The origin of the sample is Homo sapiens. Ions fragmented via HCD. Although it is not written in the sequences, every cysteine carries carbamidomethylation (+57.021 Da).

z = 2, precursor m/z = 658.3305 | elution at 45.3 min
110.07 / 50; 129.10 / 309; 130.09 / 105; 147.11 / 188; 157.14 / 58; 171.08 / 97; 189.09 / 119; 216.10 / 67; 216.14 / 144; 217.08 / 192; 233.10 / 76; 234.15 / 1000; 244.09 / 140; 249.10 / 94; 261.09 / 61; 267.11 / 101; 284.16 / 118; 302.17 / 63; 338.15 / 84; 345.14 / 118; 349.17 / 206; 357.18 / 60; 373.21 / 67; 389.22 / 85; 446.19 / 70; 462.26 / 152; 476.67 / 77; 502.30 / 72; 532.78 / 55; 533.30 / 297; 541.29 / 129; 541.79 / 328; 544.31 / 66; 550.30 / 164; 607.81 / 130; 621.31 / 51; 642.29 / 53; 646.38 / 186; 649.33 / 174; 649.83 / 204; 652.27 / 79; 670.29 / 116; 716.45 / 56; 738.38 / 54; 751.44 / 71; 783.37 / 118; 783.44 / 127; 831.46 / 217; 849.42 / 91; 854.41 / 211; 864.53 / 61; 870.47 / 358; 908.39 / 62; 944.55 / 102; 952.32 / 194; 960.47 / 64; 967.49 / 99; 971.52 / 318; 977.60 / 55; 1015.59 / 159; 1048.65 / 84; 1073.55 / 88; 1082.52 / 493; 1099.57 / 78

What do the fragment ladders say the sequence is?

The neutral mass is 1314.646 Da for the 2+ precursor at m/z 658.3305.

y series read C-terminus first; origin at water plus a proton (19.018):
y1 147.11: +128.09 = K
y2 234.15: +87.04 = S
y3 349.17: +115.02 = D
y4 462.26: +113.09 = L/I
y5 533.30: +71.04 = A
y6 646.38: +113.08 = L/I
y7 783.44: +137.06 = H
y8 870.47: +87.03 = S
y9 971.52: +101.05 = T
y10 1099.57: +128.05 = Q
End of the y ladder to MH+: 216.08 = a gap, perhaps D + T, or E + S

b ladder from the N-terminus, baseline proton = 1.007:
b2 217.08: +216.07 = a gap, perhaps D + T, or E + S
b3 345.14: +128.06 = Q
b4 446.19: +101.05 = T
b6 670.29: +224.10 = a gap, perhaps H + S
b7 783.37: +113.08 = L/I
b8 854.41: +71.04 = A
b9 967.49: +113.08 = L/I
b10 1082.52: +115.03 = D
The whole peptide (MH+ - H2O) lies 215.12 above the last b ion, matching a gap, perhaps K + S

Reading, N- to C-terminus: <216.07>QTSHLALDSK (unresolved stretches are given as masses). L = Leu or Ile.

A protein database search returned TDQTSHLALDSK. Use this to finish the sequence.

TD accounts for the 216.07 gap (calc. 216.075).
The peptide's calculated mass is 1314.642 Da.

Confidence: 99%
Peak assignments: 234.15 (y2); 1082.52 (b10); 870.47 (y8); 541.79 (y10-17(2+)); 971.52 (y9); 129.10 (y1-18); 533.30 (y5); 854.41 (b8); 349.17 (y3); 649.83 (parent-17(2+)); 217.08 (b2); 147.11 (y1); 646.38 (y6); 649.33 (parent-18(2+)); 550.30 (y10(2+)); 462.26 (y4); 216.14 (y2-18); 244.09 (internal DQ); 607.81 (y11(2+)); 541.29 (y10-18(2+)); 783.44 (y7); 189.09 (a2); 783.37 (b7); 345.14 (b3); 670.29 (b6); 130.09 (y1-17); 967.49 (b9); 652.27 (b6-18); 1099.57 (y10); 446.19 (b4); 216.10 (internal DQ-28); 642.29 (a6); 110.07 (immonium H)